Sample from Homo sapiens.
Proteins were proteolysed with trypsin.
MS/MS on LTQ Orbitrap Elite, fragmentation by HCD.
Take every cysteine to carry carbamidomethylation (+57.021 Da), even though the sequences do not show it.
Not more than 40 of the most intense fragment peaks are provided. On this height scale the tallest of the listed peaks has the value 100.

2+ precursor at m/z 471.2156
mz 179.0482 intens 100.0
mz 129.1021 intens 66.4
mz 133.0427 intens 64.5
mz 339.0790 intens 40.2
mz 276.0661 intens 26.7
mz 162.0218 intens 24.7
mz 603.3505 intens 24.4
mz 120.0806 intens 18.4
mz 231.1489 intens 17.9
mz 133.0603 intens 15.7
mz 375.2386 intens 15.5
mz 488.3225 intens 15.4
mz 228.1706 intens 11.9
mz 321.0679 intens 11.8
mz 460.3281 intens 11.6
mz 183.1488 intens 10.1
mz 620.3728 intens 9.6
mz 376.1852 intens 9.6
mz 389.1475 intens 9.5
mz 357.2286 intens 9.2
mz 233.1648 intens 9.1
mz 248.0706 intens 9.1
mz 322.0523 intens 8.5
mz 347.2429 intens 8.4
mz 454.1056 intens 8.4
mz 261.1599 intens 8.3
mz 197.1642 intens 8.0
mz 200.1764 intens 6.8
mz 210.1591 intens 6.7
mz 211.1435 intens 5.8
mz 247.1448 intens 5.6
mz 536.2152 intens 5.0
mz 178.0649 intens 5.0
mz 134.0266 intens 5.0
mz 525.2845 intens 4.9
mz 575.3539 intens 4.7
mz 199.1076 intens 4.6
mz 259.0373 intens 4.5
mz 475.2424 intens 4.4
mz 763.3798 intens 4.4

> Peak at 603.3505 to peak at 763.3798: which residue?
The observed gap, 160.0293, agrees with the residue mass of cysteine (C) with carbamidomethylation, 160.0306.

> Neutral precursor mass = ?
940.417 Da; that is (m/z − 1.00728) times 2.

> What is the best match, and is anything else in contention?
1) KVFLDCC (confidence 99%)

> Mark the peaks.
{"Imm-F": 120.08, "Imm-C(cam)": 133.04, "y1": 179.05, "a2": 200.18, "b2-H2O": 210.16, "b2-NH3": 211.14, "b2": 228.17, "internal-FL-CO": 233.16, "internal-VF": 247.14, "internal-DC-CO": 248.07, "internal-FL": 261.16, "internal-DC": 276.07, "y2-H2O": 321.07, "y2": 339.08, "a3": 347.24, "b3-H2O": 357.23, "b3": 375.24, "internal-FLD": 376.19, "internal-LDC": 389.15, "y3": 454.11, "a4": 460.33, "b4": 488.32, "internal-FLDC": 536.22, "a5": 575.35, "b5": 603.35, "b6": 763.38}

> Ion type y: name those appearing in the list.
y1, y2 and y3.

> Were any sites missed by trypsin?
The sequence shows 1: after K1.